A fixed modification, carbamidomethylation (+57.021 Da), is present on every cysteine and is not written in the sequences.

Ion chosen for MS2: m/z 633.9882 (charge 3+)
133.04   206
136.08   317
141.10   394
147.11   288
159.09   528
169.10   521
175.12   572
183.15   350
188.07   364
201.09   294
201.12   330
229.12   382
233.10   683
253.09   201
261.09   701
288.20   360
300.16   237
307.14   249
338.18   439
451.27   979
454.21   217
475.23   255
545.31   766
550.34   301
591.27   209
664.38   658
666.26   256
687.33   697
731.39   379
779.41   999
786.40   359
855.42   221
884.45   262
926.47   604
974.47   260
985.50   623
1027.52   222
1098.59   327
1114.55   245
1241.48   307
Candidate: KVDQSEVSTFDNVIYR
Probability correct: 99%
Mods: none | Chemical formula: C83H130N22O29 | Precursor error: +2.8 ppm | Cleavages seen: 10 of 15 | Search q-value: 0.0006 | Peptide ends: one end was not made by the enzyme | Order not fixed by the main ion series: K1-E6
Ion assignments: immonium Y at 136.08; y1 at 175.12; int(EV-CO) at 201.12; int(EV) at 229.12; y2 at 338.18; y3 at 451.27; y4 at 550.34; y5 at 664.38; b6 at 687.33; y6 at 779.41; b7 at 786.40; b8-H2O at 855.42; y7 at 926.47; y8 at 1027.52; y9 at 1114.55

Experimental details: Digestion of the proteins employed trypsin. Fragmentation | HCD.